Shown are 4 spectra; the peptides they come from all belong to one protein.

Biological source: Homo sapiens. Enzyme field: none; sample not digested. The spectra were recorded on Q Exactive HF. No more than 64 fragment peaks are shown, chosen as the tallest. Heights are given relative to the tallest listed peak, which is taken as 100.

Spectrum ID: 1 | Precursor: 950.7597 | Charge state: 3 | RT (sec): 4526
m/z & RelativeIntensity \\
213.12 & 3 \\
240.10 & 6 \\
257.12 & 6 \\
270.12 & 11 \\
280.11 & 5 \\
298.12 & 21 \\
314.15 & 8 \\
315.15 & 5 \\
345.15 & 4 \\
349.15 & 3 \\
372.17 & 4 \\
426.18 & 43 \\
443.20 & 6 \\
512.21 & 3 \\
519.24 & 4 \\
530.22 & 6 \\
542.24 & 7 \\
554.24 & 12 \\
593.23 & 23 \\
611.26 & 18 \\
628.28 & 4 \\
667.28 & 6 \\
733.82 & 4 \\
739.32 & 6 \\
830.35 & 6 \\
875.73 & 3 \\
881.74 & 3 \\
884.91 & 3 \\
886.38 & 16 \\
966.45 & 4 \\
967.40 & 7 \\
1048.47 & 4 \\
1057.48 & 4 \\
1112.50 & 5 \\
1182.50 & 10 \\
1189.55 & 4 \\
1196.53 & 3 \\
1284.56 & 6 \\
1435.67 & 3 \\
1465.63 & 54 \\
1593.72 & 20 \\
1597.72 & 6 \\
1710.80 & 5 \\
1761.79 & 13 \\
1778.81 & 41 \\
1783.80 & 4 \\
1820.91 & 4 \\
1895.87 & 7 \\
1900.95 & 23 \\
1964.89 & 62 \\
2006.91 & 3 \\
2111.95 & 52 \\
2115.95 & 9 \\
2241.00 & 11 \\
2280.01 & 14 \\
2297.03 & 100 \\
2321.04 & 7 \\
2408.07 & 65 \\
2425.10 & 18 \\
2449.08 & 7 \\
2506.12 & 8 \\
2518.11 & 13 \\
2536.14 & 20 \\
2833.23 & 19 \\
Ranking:
1. [Gln->pyro-Glu]-QWQQGQFWGQKPWSQHYHQGYY: 99%
Peak identities:
257.12  int(QQ)
270.12  a2
280.11  b2-H2O
298.12  b2
314.15  int(QQG)
315.15  int(WQ)
345.15  y2
349.15  int(QGY)
372.17  int(WGQ)
426.18  b3
443.20  int(WQQ)
512.21  y4-H2O
519.24  int(GQFW)
530.22  y4
554.24  b4
611.26  b5
667.28  y5
739.32  b6
830.35  y6
886.38  b7
967.40  y7
1182.50  y9
1465.63  y11
1593.72  y12
1778.81  y14
1964.89  y15
2111.95  y16
2280.01  y18-NH3
2297.03  y18
2321.04  b18
2408.07  y19-NH3
2425.10  y19
2449.08  b19
2506.12  b20
2536.14  y20-NH3

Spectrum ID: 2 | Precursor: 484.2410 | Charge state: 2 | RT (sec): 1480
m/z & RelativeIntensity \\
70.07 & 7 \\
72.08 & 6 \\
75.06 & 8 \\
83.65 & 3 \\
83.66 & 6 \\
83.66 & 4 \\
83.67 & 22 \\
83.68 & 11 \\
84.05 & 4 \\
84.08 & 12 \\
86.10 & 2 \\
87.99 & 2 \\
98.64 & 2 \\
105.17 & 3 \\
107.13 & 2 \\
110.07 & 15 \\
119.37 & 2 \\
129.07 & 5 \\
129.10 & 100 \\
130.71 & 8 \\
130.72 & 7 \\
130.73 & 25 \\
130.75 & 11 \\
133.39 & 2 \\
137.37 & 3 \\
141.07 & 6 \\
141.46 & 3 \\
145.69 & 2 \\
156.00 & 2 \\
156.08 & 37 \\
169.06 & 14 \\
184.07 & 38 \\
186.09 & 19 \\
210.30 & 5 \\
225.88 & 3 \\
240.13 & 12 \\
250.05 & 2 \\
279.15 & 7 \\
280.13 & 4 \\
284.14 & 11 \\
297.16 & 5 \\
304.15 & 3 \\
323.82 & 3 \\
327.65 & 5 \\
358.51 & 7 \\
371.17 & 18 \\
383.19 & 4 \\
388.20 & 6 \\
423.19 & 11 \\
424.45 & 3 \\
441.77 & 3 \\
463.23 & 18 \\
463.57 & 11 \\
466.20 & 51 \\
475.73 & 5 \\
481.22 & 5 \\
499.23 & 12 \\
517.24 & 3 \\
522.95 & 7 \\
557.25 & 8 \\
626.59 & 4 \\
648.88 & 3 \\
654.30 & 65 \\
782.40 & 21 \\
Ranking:
1. GQKPWSQH: 99%
Peak identities:
70.07  immonium P
84.05  immonium Q-NH3
84.08  immonium K-NH3
110.07  immonium H
156.08  y1
169.06  b2-NH3
186.09  b2
284.14  y2
297.16  b3-NH3
327.65  y5++
371.17  y3
383.19  y6-NH3++
475.73  parent-NH3++
499.23  int(PWSQ)
557.25  y4
654.30  y5
782.40  y6

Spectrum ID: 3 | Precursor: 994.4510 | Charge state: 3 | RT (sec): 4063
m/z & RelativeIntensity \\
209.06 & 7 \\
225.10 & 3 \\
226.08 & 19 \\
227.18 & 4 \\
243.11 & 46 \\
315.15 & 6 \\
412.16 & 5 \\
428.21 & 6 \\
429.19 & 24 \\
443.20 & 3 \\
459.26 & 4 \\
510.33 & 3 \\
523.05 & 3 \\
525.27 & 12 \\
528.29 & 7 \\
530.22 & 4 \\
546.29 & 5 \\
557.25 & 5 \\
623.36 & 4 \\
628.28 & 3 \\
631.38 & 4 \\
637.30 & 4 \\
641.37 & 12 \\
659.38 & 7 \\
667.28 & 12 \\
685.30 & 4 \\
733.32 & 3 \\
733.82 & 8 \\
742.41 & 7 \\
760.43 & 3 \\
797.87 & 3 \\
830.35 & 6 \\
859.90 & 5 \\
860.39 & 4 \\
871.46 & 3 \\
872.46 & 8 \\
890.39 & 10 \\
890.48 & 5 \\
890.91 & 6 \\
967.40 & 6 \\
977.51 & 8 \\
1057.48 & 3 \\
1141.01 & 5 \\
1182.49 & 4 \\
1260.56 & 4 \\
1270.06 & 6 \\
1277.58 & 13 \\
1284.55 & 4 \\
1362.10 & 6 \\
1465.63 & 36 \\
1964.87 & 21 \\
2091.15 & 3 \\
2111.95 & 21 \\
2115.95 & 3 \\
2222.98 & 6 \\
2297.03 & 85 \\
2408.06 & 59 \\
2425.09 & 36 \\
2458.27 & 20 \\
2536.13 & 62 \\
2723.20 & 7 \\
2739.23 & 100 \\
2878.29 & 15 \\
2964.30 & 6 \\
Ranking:
1. NQWQQGQFWGQKPWSQHYHQGYY: 99%
Peak identities:
225.10  b2-H2O
226.08  b2-NH3
243.11  b2
315.15  int(QW)
412.16  b3-NH3
429.19  b3
443.20  int(QWQ)
530.22  y4
557.25  b4
667.28  y5
685.30  b5
733.32  y11++
830.35  y6
967.40  y7
1182.49  y9
1260.56  b10
1465.63  y11
1964.87  y15
2111.95  y16
2222.98  y17-NH3
2297.03  y18
2408.06  y19-NH3
2425.09  y19
2536.13  y20-NH3
2739.23  y21

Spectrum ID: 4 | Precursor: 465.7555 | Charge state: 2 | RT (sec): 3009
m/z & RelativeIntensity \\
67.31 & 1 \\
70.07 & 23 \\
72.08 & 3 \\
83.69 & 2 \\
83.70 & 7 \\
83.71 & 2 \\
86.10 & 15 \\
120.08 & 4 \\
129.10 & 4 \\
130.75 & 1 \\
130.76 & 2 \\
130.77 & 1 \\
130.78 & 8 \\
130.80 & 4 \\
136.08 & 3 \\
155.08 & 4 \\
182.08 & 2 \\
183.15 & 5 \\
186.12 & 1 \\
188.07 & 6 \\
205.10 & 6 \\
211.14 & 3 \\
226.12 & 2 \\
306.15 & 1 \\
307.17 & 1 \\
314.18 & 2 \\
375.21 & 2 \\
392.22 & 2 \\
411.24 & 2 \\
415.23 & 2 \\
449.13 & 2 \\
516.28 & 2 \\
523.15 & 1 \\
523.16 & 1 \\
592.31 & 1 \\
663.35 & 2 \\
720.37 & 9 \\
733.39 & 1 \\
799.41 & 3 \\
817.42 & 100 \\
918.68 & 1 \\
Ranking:
1. LPGAGKTTW: 99%
Peak identities:
70.07  immonium P
86.10  immonium L/I
155.08  int(PG)
183.15  a2
186.12  int(GK)
205.10  y1
211.14  b2
226.12  int(PGA)
306.15  y2
314.18  int(GAGK)
411.24  int(PGAGK)
592.31  y5
663.35  y6
720.37  y7
799.41  y8-H2O
817.42  y8

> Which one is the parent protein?
Heterogeneous nuclear ribonucleoprotein U (HNRNPU, Q00839).

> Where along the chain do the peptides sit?
LPGAGKTTW (505-513), NQWQQGQFWGQKPWSQHYHQGYY (803-825), QWQQGQFWGQKPWSQHYHQGYY (804-825), GQKPWSQH (812-819).

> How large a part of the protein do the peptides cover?
Covered: 32 of 825 residues = 4%.